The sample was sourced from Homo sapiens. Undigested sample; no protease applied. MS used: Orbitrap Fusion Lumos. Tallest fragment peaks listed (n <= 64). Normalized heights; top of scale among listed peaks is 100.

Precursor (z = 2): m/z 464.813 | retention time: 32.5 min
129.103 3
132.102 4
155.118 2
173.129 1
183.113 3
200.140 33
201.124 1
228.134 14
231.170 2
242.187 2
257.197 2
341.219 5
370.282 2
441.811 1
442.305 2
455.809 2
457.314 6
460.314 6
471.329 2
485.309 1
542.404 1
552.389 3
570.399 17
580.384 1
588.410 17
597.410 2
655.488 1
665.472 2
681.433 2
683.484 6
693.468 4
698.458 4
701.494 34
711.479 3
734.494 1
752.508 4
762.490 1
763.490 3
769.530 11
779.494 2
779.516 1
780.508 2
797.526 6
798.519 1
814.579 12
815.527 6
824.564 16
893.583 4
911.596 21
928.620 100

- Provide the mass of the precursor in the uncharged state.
  Computed: 927.611 Da. Method: (m/z − 1.00728) × 2.

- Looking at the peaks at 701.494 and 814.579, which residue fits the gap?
  The match is leucine or isoleucine (L/I): gap 113.085, residue mass 113.084.

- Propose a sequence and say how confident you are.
  NLIKKTVL, high, 99%

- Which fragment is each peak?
  * 928.620 = precursor
* 701.494 = y(6)
* 200.140 = a(2)
* 570.399 = y(5)-H2O
* 588.410 = y(5)
* 228.134 = b(2)
* 814.579 = y(7)
* 769.530 = a(7)
* 683.484 = y(6)-H2O
* 797.526 = b(7)
* 457.314 = int. KKTV
* 460.314 = y(4)
* 341.219 = b(3)
* 132.102 = y(1)
* 698.458 = b(6)
* 183.113 = int. TV-H2O
* 231.170 = y(2)
* 242.187 = int. IK
* 442.305 = y(4)-H2O
* 471.329 = int. IKKT
* 370.282 = int. IKK
* 455.809 = precursor-H2O(2+)
* 681.433 = b(6)-NH3
* 597.410 = b(5)
* 257.197 = int. KK
* 201.124 = int. TV
* 779.516 = b(7)-H2O
* 580.384 = b(5)-NH3
* 173.129 = int. TV-CO

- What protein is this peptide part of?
  WD repeat-containing protein 43 (WDR43, Q15061), residues 488 to 495.

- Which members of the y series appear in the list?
  y1, y2, y4, y5, y6 and y7.

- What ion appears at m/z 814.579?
  The ion observed at m/z 814.579 is y(7). It represents the last 7 residues (LIKKTVL), charge 1+.